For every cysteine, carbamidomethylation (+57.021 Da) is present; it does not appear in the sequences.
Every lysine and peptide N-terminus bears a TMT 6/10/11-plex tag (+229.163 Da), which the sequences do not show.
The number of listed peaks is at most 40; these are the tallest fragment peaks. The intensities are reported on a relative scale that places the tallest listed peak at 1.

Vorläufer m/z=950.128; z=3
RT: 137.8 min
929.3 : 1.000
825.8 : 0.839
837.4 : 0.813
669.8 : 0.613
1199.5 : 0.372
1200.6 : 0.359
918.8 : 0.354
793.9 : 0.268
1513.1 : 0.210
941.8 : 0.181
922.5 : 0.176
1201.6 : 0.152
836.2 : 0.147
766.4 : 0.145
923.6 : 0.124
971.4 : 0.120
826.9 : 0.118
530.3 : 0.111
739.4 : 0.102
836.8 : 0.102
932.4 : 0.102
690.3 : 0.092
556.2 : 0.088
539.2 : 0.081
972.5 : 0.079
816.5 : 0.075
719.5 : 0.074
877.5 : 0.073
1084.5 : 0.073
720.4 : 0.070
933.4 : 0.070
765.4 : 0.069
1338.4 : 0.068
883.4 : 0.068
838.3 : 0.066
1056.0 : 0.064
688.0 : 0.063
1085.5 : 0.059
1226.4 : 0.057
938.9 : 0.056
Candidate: SLPSLEDIDPDVLDSM[Oxidation]HSLGCFR, strong, 90%
Modified residues: oxidation on M16
Calculated mass: 2847.3622 Da
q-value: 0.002
Observed mass: 2847.362 Da
Order not shown by the fragments: S1-D7, P10-D11, L13-D14, S15-H17, S18-L19, G20-R23
Matched peaks:
929.3 : 1.000 "?"
825.8 : 0.839 "y14++"
837.4 : 0.813 "?"
669.8 : 0.613 "y11++"
1199.5 : 0.372 "b9"
1200.6 : 0.359 "?"
918.8 : 0.354 "?"
793.9 : 0.268 "?"
1513.1 : 0.210 "?"
941.8 : 0.181 "?"
922.5 : 0.176 "?"
1201.6 : 0.152 "?"
836.2 : 0.147 "?"
766.4 : 0.145 "?"
923.6 : 0.124 "?"
971.4 : 0.120 "b7"
826.9 : 0.118 "?"
530.3 : 0.111 "?"
739.4 : 0.102 "y6"
836.8 : 0.102 "?"
932.4 : 0.102 "?"
690.3 : 0.092 "?"
556.2 : 0.088 "y9++"
539.2 : 0.081 "y4"
972.5 : 0.079 "b7 isotope"
816.5 : 0.075 "y14-H2O++"
719.5 : 0.074 "y12++"
877.5 : 0.073 "?"
1084.5 : 0.073 "b8"
720.4 : 0.070 "?"
933.4 : 0.070 "?"
765.4 : 0.069 "?"
1338.4 : 0.068 "y11"
883.4 : 0.068 "?"
838.3 : 0.066 "?"
1056.0 : 0.064 "?"
688.0 : 0.063 "?"
1085.5 : 0.059 "b8 isotope"
1226.4 : 0.057 "?"
938.9 : 0.056 "?"

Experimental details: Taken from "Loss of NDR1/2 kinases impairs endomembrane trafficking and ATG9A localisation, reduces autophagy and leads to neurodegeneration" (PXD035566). Derived from Mus musculus. The study asks how loss of the kinases NDR1 and NDR2 in neurons affects brain proteostasis, endocytosis and autophagy. Hippocampi from five neuron-specific Ndr1/2 double knockout mice and five control littermates at postnatal day 20 were TMT 10-plex labelled and analysed for total proteome and phosphoproteome. Only two runs are deposited: one high-pH fraction of the total proteome acquired with two fragmentation methods. The digest was prepared with trypsin. Setup: Orbitrap Eclipse, CID. Fragment m/z values are accurate only to about 0.5.